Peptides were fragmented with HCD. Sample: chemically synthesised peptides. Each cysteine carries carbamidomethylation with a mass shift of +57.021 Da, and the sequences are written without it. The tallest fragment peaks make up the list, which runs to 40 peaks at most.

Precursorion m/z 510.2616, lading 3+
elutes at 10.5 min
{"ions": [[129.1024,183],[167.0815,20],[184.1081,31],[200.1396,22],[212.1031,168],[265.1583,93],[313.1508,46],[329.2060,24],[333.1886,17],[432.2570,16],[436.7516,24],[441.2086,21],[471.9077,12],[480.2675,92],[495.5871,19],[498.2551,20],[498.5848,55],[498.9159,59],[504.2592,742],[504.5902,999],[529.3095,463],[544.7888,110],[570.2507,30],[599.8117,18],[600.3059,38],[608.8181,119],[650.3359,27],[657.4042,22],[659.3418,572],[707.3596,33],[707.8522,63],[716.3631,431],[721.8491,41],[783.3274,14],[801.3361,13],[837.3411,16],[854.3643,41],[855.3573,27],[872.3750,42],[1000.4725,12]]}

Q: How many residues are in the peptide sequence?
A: The peptide has 15 residues.

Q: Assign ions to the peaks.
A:
mz,ion
333.1886,y3 +SAR
432.2570,y4 +V
529.3095,y5 +P
265.1583,y5^2
657.4042,y6 +K
329.2060,y6^2
436.7516,y9^2 +GSA
480.2675,y10^2 +S
544.7888,y11^2 +E
608.8181,y12^2 +Q
659.3418,y13^2 +T
716.3631,y14^2 +N
212.1031,b2 +PN
313.1508,b3 +T
441.2086,b4 +Q
570.2507,b5 +E
801.3361,b8 +SGS
872.3750,b9 +A
1000.4725,b10 +K
599.8117,y12-18^2
600.3059,y12-17^2
650.3359,y13-18^2
707.3596,y14-18^2
707.8522,y14-17^2
783.3274,b8-18
854.3643,b9-18
184.1081,a2
504.2592,prec-18^3
504.5902,prec-17^3
200.1396,int(AK)

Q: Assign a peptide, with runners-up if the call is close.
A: PNTQESGSAKPVSAR (near certain)

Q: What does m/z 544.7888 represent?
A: m/z 544.7888 is due to y11^2, that is, the last 11 residues (ESGSAKPVSAR), charge 2+.

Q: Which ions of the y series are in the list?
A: y3, y4, y5, y6, y9, y10, y11, y12, y13 and y14.

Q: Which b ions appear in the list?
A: b2, b3, b4, b5, b8, b9 and b10.